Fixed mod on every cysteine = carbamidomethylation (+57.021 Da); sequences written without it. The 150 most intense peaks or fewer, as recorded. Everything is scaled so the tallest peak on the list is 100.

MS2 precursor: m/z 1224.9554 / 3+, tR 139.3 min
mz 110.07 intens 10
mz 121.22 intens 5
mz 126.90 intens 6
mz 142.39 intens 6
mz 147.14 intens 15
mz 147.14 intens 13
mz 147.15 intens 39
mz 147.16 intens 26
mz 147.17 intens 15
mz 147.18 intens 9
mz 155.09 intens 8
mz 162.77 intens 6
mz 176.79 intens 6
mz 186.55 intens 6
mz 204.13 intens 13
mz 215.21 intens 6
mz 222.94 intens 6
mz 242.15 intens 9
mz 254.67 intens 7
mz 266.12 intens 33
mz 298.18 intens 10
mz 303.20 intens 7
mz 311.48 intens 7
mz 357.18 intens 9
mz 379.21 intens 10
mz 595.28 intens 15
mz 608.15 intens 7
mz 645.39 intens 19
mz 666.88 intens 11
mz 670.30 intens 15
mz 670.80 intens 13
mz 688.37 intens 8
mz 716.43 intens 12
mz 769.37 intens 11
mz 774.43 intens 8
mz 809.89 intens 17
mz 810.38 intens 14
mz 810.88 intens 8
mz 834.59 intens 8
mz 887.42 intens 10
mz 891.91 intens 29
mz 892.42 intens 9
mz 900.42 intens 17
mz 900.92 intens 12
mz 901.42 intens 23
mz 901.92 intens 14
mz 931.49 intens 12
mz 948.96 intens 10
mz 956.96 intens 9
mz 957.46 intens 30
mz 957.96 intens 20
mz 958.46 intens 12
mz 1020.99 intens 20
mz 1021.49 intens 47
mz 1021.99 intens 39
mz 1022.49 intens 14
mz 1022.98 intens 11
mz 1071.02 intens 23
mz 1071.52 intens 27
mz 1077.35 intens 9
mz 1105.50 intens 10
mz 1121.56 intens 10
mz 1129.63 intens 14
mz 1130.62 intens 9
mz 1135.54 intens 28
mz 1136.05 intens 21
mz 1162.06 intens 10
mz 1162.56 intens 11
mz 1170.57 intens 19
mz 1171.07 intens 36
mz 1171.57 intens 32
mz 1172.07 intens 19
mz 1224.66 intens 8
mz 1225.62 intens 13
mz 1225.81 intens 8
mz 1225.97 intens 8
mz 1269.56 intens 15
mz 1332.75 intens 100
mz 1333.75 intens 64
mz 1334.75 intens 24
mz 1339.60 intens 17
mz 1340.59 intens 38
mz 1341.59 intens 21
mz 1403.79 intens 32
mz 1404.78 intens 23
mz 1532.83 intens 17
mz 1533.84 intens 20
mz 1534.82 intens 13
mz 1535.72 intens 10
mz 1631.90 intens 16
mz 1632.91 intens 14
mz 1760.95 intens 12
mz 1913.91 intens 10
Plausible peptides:
  HQITDTTNGHYAPVTYIQ[Deamidated]VEAPTGTFIASGVVVGK - good, 85%
Theoretical neutral mass: 3671.8471 Da
Error: -0.8 ppm
Matched intensity: 65%
Bond coverage: 16 of 34
Residues whose order the peaks leave open: H1-Q2, T4-D5, T6-H10, Y11-A12, P13-V14, T15-Y16, P22-I27, S29-V32, G34-K35
Peak annotations:
ion	m/z
y2	204.13
y3	303.20
y7	645.39
y8	716.43
y14	1332.75
y14++	666.88
y15	1403.79
y16	1532.83
y17	1631.90
y18	1760.95
b2	266.12
b3	379.21
b5	595.28
b10	1105.50
b12	1339.60
b12++	670.30
b14	1535.72
b16++	900.42
b17++	956.96
b18++	1021.49
b19++	1071.02
b20++	1135.54
b21++	1171.07
b15-H2O++	809.89
b16-NH3++	891.91
b21-H2O++	1162.06
QI internal	242.15
PVT internal	298.18
PTGT internal	357.18
immonium H	110.07
b12++ 13C	670.80
b15-H2O++ 13C	810.38
b15-H2O++ 13C2	810.88
b16-NH3++ 13C	892.42
b16++ 13C	900.92
b16++ 13C2	901.42
b16++ 13C3	901.92
b18++ 13C	1021.99
b18++ 13C2	1022.49
b18++ 13C3	1022.98
b19++ 13C	1071.52
b20++ 13C	1136.05
b21-H2O++ 13C	1162.56
b21++ 13C	1171.57
b21++ 13C2	1172.07
y14 13C	1333.75
y14 13C2	1334.75
y15 13C	1404.78
y16 13C	1533.84
y17 13C	1632.91

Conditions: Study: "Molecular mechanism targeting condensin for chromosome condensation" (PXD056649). Derived from Saccharomyces cerevisiae. The sample: material: recombinant full-length Sgo1 with condensin holo-complex; treatment: BS3 crosslinking; extract: gel band, GluC then trypsin digest. Proteins were digested with trypsin. The instrument used was Orbitrap Fusion Lumos.